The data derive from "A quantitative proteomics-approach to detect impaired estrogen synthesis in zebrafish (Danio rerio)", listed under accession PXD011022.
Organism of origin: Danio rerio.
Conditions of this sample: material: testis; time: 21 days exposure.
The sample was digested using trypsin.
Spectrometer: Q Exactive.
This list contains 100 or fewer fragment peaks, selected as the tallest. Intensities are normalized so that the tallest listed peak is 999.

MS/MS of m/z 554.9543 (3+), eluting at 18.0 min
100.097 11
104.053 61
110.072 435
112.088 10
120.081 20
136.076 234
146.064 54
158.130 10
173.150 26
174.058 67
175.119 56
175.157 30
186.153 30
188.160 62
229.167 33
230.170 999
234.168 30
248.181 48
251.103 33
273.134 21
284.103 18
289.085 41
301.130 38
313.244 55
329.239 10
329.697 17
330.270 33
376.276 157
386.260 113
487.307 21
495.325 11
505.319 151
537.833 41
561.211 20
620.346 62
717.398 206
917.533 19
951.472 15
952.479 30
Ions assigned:
230.17: intact tag
110.07: H immonium
136.08: Y immonium
717.40: y4
376.28: y1
505.32: y2
174.06: b1
620.35: y3
104.05: M immonium
146.06: a1
289.09: b2
537.83: y5(2+)
301.13: int YH
273.13: int YH-CO
487.31: y2-H2O
495.33: int HK(+229.16)
Likeliest peptide: (+42.01)-MDYHK(+229.16)PDEK(+229.16) (very high)
Formula: C68[13C]8H117N15[15N]2O22S | Theoretical neutral mass: 1661.8489 Da | Intensity explained: 78% | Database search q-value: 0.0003 | Precursor neutral mass: 1661.841 Da